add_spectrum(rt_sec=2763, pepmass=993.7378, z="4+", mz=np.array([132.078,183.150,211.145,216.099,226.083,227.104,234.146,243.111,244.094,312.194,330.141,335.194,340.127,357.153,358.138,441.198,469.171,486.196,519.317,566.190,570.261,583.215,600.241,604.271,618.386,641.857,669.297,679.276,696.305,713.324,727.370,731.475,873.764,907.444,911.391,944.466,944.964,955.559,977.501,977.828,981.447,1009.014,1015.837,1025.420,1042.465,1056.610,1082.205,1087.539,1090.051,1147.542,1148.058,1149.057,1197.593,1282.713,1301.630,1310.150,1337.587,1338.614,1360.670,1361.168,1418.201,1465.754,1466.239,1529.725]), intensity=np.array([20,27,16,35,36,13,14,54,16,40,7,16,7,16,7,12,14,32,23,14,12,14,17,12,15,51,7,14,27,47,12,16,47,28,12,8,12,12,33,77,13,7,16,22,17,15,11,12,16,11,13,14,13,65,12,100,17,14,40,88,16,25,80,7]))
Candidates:
#1 NQNENINTNPITPEVDYKGN(deam)STNMPETSHIVALTSK (50%)
#2 NQNENINTNPITPEVDYKGNSTN(deam)MPETSHIVALTSK (45%)
Protein: Protein EVI2A (EVI2A, P22794)
Residues: 54-89
Taxon: Homo sapiens
Observed mass: 3970.922 Da
Fragment assignments (first sequence): y2 = 234.15 | y3 = 335.19 | y5 = 519.32 | y6 = 618.39 | y7 = 731.48 | y9 = 955.56 | y10 = 1056.61 | y12 = 1282.71 | y12 2+ = 641.86 | y18 2+ = 944.47 | y20 2+ = 1090.05 | y21 2+ = 1147.54 | y24 2+ = 1310.15 | y24 3+ = 873.76 | y25 2+ = 1360.67 | y25 3+ = 907.44 | y27 2+ = 1465.75 | y27 3+ = 977.50 | b2 = 243.11 | b3 = 357.15 | b4 = 486.20 | b5 = 600.24 | b6 = 713.32 | b9 = 1042.47 | y24-NH3 2+ = 1301.63 | b2-NH3 = 226.08 | b3-NH3 = 340.13 | b4-NH3 = 469.17 | b5-NH3 = 583.22 | b6-NH3 = 696.31 | b8-NH3 = 911.39 | b9-NH3 = 1025.42 | PI-CO internal = 183.15 | PI internal = 211.15 | NT internal = 216.10 | PE internal = 227.10 | NE internal = 244.09 | PIT internal = 312.19 | NTN internal = 330.14 | NEN internal = 358.14 | PEVD internal = 441.20 | y18 2+ M+1 = 944.96 | y27 3+ M+1 = 977.83 | y25 2+ M+1 = 1361.17

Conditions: The biological material was derived from Homo sapiens. Protease: trypsin. Frag. method: HCD.